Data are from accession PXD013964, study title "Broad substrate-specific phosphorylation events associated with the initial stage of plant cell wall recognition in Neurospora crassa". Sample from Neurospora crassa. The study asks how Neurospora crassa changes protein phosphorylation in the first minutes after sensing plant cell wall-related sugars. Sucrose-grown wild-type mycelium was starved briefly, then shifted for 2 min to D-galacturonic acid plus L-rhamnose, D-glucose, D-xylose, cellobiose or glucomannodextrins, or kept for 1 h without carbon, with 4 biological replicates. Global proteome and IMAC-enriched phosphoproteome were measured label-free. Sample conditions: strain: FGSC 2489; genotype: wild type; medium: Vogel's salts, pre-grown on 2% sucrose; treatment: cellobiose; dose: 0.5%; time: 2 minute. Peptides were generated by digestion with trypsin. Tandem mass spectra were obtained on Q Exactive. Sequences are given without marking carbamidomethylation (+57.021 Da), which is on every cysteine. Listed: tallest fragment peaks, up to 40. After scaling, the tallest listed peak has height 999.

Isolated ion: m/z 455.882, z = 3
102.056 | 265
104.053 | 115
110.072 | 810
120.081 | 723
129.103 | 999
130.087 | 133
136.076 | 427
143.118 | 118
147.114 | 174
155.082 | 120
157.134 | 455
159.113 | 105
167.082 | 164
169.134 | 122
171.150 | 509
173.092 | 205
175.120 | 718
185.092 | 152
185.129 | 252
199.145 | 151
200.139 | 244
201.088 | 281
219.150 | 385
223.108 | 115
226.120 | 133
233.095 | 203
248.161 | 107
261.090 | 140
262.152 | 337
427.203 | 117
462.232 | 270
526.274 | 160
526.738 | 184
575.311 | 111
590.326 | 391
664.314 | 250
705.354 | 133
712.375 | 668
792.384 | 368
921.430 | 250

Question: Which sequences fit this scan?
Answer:
  LAEMESDKAESR	0.99

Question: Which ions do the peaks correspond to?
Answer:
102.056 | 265 immonium E
104.053 | 115 immonium M
110.072 | 810 ?
120.081 | 723 ?
129.103 | 999 ?
130.087 | 133 ?
136.076 | 427 ?
143.118 | 118 ?
147.114 | 174 ?
155.082 | 120 ?
157.134 | 455 a2
159.113 | 105 ?
167.082 | 164 ?
169.134 | 122 ?
171.150 | 509 ?
173.092 | 205 ?
175.120 | 718 y1
185.092 | 152 ?
185.129 | 252 b2
199.145 | 151 ?
200.139 | 244 ?
201.088 | 281 ?
219.150 | 385 ?
223.108 | 115 y4-NH3²⁺
226.120 | 133 ?
233.095 | 203 ?
248.161 | 107 ?
261.090 | 140 ?
262.152 | 337 y2
427.203 | 117 b4-H2O
462.232 | 270 y4
526.274 | 160 ?
526.738 | 184 y9²⁺
575.311 | 111 ?
590.326 | 391 y5
664.314 | 250 ?
705.354 | 133 y6
712.375 | 668 ?
792.384 | 368 y7
921.430 | 250 y8

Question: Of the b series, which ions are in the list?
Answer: b2.